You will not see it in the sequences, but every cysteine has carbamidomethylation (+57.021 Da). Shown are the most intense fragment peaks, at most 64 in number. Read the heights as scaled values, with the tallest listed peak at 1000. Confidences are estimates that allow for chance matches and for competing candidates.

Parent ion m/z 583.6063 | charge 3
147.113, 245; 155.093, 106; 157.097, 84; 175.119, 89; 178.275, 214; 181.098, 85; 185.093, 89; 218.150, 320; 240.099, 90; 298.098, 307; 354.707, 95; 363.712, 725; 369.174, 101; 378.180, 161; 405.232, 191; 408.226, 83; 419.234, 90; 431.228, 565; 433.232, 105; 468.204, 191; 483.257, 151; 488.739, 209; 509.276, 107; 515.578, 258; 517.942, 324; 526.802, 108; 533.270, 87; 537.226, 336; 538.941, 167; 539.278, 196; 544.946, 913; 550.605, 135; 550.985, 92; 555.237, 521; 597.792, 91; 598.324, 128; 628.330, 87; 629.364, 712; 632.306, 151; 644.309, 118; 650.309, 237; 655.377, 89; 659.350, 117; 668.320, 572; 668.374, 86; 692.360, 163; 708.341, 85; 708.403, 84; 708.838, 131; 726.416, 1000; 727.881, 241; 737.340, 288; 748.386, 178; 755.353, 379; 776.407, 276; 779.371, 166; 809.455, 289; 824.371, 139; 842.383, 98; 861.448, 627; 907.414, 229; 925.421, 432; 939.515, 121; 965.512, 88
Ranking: {"HCGLSLSST(ph)PPGKEAK": "99%"}
Modifications: phosphorylation on T9; Molecular formula: C70H118N21O27PS; Calculated mass: 1747.7964 Da; Explained intensity: 53%; Bond coverage: 10 of 15; Stretches of unproven order: H1-C2, G3-L4, P11-E14
Marked peaks: y1 at 147.113, y2 at 218.150, b2 at 298.098, y7-H2O 2+ at 354.707, y7 2+ at 363.712, b7-H2O 2+ at 369.174, b7 2+ at 378.180, y8-H3PO4 2+ at 405.232, b4 at 468.204, PGKEA internal at 483.257, PPGKE internal at 509.276, b5-H2O at 537.226, b5 at 555.237, y11 2+ at 597.792, y6 at 629.364, y12-H2O 2+ at 632.306, b6-H2O at 650.309, b6 at 668.320, y7-H2O at 708.403, y7 at 726.416, b7-H2O at 737.340, b7 at 755.353, y8-H3PO4 at 809.455, b8-H2O at 824.371, b8 at 842.383, b9-H3PO4 at 925.421

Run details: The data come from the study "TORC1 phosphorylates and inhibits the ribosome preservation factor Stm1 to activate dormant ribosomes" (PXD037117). Species listed for the study: Saccharomyces cerevisiae and Homo sapiens. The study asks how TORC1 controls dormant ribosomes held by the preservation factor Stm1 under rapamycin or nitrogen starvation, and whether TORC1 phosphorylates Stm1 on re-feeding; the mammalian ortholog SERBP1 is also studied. Cells lysed in guanidine HCl, reduced, alkylated with chloroacetamide, trypsin digested, C18 desalted, Fe(III)-IMAC phosphopeptide enrichment; EASY-nLC 1200 C18 nanoLC, Orbitrap Fusion Lumos DDA with HCD and Orbitrap MS2. Sample conditions: extract: phosphopeptides (Fe(III)-IMAC enrichment). The data come from Orbitrap Fusion Lumos.